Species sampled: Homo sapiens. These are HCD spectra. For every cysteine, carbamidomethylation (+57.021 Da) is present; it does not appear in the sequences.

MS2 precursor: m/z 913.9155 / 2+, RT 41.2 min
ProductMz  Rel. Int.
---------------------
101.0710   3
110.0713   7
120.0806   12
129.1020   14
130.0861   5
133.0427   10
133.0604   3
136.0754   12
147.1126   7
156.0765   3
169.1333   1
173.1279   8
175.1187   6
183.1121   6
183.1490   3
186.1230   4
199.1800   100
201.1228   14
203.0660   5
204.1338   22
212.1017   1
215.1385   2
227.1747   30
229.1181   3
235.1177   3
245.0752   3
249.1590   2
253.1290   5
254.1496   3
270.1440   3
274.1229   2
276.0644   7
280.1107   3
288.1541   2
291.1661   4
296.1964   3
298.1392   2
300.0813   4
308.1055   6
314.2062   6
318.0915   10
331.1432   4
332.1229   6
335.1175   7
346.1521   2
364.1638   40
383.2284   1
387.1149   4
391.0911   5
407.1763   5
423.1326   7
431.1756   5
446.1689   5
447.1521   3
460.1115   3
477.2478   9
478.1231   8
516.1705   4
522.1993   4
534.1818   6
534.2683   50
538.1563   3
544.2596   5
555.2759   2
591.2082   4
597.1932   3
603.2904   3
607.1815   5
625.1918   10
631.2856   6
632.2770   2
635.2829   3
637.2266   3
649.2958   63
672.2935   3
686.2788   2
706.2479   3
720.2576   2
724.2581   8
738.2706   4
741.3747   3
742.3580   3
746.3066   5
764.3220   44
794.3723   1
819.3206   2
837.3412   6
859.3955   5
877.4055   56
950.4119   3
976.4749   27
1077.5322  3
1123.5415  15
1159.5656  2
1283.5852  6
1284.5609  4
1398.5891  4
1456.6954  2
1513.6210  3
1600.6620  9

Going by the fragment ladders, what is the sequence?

Since the precursor at m/z 913.9155 has charge 2+, its neutral mass is 1825.816 Da.

The y ions, taken from the C-terminus, build up from water plus a proton (19.018):
y1 147.1126: +128.0948 = K
y2 204.1338: +57.0212 = G
y3 364.1638: +160.0300 = C(+57.02)
y4 477.2478: +113.0840 = L/I
y5 534.2683: +57.0205 = G
y6 649.2958: +115.0275 = a gap consistent with D
y7 764.3220: +115.0262 = D
y8 877.4055: +113.0835 = L/I
y9 976.4749: +99.0694 = V
y10 1123.5415: +147.0666 = F
y12 1398.5891: +275.0476 = perhaps C(+57.02) + D (order unknown)
y13 1513.6210: +115.0319 = D
y14 1600.6620: +87.0410 = S
From: last y ion; to: whole peptide (MH+); difference: 226.16 = a gap consistent with L/I + L/I

b ions: N-terminus first, starting mass one proton (1.007):
b2 227.1747: +226.1674 = a gap consistent with L/I + L/I
b3 314.2062: +87.0315 = S
b5 544.2596: +230.0534 = a gap consistent with D + D

b 544.2596 plus y 1398.5891 differs from the neutral mass plus two protons by 115.02 = D
b 544.2596 plus y 1123.5415 differs from the neutral mass plus two protons by 160.03 = C(+57.02)

From these steps alone: {226.1674}SDDCFVLD{115.0275}GLCGK. L stands for leucine or isoleucine, which have the same mass.

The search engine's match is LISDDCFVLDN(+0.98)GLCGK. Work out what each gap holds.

The gap of 226.1674 is LI, calculated 226.168.
The gap of 115.0275 is N(+0.98), calculated 115.027.
Peptide mass: 1825.823 Da (calculated).

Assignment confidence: high, 99%
Ions assigned: a2 at 199.1800; y6 at 649.2958; y8 at 877.4055; y5 at 534.2683; y7 at 764.3220; y3 at 364.1638; b2 at 227.1747; y9 at 976.4749; y2 at 204.1338; y10 at 1123.5415; y1-H2O at 129.1020; internal-IS at 201.1228; F immonium at 120.0806; internal-SDD at 318.0915; C(cam) immonium at 133.0427; y14 at 1600.6620; y4 at 477.2478; internal-SDDC at 478.1231; internal-IS-CO at 173.1279; internal-DCF at 423.1326; y1 at 147.1126; internal-DC at 276.0644; b3 at 314.2062; internal-CF at 308.1055; internal-IS-H2O at 183.1121; internal-SD at 203.0660; internal-CFV at 407.1763; y8-H2O at 859.3955; internal-ISDD at 431.1756; y7-H2O at 746.3066; internal-N(+0.98)GLC at 446.1689; y1-NH3 at 130.0861; internal-DDC at 391.0911; b5 at 544.2596; y2-H2O at 186.1230; internal-DCFV at 522.1993; y12 at 1398.5891; internal-SDD-H2O at 300.0813; internal-GLC at 331.1432; internal-DDCF at 538.1563; y13 at 1513.6210; internal-CF-CO at 280.1107; b3-H2O at 296.1964; internal-LD at 229.1181; y3-H2O at 346.1521; b6-H2O at 686.2788; internal-LC at 274.1229